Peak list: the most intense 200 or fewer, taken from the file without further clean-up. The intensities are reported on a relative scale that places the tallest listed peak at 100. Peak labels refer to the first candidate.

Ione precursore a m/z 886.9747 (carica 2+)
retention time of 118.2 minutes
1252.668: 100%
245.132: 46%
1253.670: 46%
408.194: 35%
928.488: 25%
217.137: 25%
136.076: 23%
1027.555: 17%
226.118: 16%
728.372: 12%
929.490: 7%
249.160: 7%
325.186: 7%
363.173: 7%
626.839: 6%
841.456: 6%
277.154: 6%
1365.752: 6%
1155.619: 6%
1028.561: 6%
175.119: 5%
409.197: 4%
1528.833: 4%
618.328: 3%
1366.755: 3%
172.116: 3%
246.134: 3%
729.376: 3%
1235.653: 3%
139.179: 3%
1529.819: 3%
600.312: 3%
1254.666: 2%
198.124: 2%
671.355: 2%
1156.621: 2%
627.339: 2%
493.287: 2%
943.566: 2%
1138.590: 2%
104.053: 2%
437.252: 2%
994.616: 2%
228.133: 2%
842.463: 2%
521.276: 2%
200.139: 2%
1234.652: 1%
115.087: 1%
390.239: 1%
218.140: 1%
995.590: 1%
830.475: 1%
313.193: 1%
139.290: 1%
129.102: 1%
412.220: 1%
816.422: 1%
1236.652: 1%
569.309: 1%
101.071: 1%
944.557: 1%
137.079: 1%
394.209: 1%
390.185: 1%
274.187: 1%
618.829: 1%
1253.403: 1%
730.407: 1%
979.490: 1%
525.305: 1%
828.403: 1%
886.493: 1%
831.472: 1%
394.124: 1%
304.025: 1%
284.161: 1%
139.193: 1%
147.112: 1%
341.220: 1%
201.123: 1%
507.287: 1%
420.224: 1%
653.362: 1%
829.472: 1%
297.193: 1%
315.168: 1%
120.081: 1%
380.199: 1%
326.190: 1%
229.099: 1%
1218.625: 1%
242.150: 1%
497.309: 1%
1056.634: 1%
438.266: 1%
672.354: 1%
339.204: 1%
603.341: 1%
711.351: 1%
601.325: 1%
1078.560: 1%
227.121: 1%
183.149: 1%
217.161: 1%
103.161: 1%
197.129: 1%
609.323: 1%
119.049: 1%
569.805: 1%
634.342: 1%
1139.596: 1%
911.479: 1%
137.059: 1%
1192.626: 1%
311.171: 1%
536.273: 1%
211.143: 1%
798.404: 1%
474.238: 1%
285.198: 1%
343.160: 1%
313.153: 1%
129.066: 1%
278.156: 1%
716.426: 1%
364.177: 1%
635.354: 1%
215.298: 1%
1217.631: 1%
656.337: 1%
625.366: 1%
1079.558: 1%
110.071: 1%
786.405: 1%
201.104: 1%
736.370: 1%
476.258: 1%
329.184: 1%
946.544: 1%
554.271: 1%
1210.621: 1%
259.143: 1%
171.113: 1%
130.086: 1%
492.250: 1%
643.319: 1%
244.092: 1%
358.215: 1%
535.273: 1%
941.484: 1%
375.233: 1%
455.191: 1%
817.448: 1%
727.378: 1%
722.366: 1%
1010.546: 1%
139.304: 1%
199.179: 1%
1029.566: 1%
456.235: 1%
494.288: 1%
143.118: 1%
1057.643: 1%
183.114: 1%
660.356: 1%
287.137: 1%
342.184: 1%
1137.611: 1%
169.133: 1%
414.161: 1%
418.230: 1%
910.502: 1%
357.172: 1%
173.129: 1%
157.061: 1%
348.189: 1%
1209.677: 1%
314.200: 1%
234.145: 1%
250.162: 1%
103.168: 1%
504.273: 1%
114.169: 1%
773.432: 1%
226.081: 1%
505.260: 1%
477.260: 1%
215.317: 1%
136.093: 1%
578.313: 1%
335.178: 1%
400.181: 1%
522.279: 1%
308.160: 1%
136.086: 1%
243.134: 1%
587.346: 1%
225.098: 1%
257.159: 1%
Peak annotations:
immonium Q 101.071
immonium M 104.053
int. GA 129.066
immonium Y 136.076
int. LG-CO 143.118
int. LG 171.113
int. SL-CO 173.129
y1 175.119
int. SL-H2O 183.114
int. LP-CO 183.149
int. PQ-CO 198.124
int. QV-CO 200.139
int. SL 201.123
int. LP 211.143
a2 217.137
a2 iso1 218.140
int. PQ 226.118
int. PQ iso1 227.121
int. QV 228.133
int. LGA 242.150
b2 245.132
b2 iso1 246.134
int. LY-CO 249.160
int. LY-CO iso1 250.162
y2-NH3 257.159
y2 274.187
int. LY 277.154
int. LY iso1 278.156
int. QVS 315.168
int. PQV 325.186
int. PQV iso1 326.190
int. SLGA 329.184
int. LPQ 339.204
a3 380.199
b3-H2O 390.185
int. LYL 390.239
b3 408.194
b3 iso1 409.197
int. PQVS 412.220
y3-NH3 420.224
y3 437.252
int. GAYY 455.191
y8-NH3++ 456.235
a4 493.287
a4 iso1 494.288
b4 521.276
b4 iso1 522.279
int. PQVSL 525.305
y10-H2O++ 569.309
y10-H2O++ iso1 569.805
y10++ 578.313
y4 600.312
b5 618.328
y11++ 626.839
y11++ iso1 627.339
y5 671.355
y5 iso1 672.354
y6-NH3 711.351
y6 728.372
y6 iso1 729.376
y7 841.456
y7 iso1 842.463
y8 928.488
y8 iso1 929.490
y9 1027.555
y9 iso1 1028.561
y9 iso2 1029.566
y10-H2O 1137.611
y10-NH3 1138.590
y10-NH3 iso1 1139.596
y10 1155.619
y10 iso1 1156.621
y11-H2O 1234.652
y11 1252.668
y11 iso1 1253.670
y11 iso2 1254.666
y12 1365.752
y12 iso1 1366.755
Possible peptides: {"MLYLPQVSLGAYYVR": "confident, 99%"}
Chemical formula: C84H129N19O21S; Mass error: +1.0 ppm; Intensity explained: 83%; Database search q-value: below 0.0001; Protein: Outer membrane efflux protein (HCBAA847_2115, A0AAI8MKR4); Protein's organism: Helicobacter cinaedi; Measured neutral mass: 1771.935 Da; Order taken from the database: M1-L2

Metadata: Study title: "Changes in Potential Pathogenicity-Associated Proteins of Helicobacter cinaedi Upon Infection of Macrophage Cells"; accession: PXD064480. Sample organism: Helicobacter cinaedi CCUG 18818 = ATCC BAA-847. Proteome of Helicobacter cinaedi strain BAA-847 was profiled under standard culture conditions and after 24 h infection of M1-type macrophages derived from donor blood, to find proteins linked to pathogenicity and foam cell formation. Sample details: strain: ATCC BAA-847. Digestion: trypsin. Instrument: Q Exactive HF.